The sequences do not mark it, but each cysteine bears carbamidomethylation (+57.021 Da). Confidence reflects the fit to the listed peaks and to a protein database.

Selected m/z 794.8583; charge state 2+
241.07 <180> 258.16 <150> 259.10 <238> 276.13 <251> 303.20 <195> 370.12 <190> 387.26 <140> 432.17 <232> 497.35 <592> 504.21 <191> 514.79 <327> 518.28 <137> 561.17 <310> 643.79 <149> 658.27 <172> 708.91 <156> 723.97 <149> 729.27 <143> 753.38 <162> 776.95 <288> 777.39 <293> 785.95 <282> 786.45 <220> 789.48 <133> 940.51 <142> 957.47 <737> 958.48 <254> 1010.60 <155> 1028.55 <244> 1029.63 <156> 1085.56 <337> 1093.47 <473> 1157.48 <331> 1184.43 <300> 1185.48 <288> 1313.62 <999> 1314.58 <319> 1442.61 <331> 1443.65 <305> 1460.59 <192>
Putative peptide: [+42.0106]-MEEEAPAREVEEK
Certainty: secure
Alternative assignments: none in contention
Modifications: acetylation on the N-terminus | Monoisotopic mass: 1587.7087 Da | Precursor mass error: -4.2 ppm | Explained intensity: 68% | Cleavages seen: 10 of 12 | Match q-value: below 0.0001 | Neutral mass: 1587.702 Da
Identified fragments:
258.16: y2-H2O
259.10: y2-NH3
276.13: y2
303.20: b2
387.26: y3-H2O
432.17: b3
504.21: y4
514.79: y9 2+
561.17: b4
643.79: y11 2+
729.27: b6
785.95: precursor-H2O 2+
789.48: y6
940.51: y8-NH3
957.47: y8
958.48: y8 isotope
1010.60: y9-H2O
1028.55: y9
1029.63: y9 isotope
1085.56: b9
1157.48: y10
1184.43: b10
1313.62: b11
1314.58: b11 isotope
1442.61: b12
1443.65: b12 isotope

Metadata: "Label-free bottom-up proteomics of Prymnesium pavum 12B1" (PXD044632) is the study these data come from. This one is from Prymnesium parvum. Bottom-up label-free proteomics of the haptophyte alga Prymnesium parvum strain 12B1, aimed at finding tryptic peptides that confirm expression of the putative giant PKZILLA polyketide synthase proteins. One cell pellet was digested and injected three times as technical replicates. Experimental condition: strain: 12B1; material: lyophilized cell pellet; extract: tryptic peptides (urea/SDS lysate). Cleaved with trypsin. Recorded with CID fragmentation (instrument: Orbitrap Fusion). Expect fragment mass errors of up to 0.5 m/z.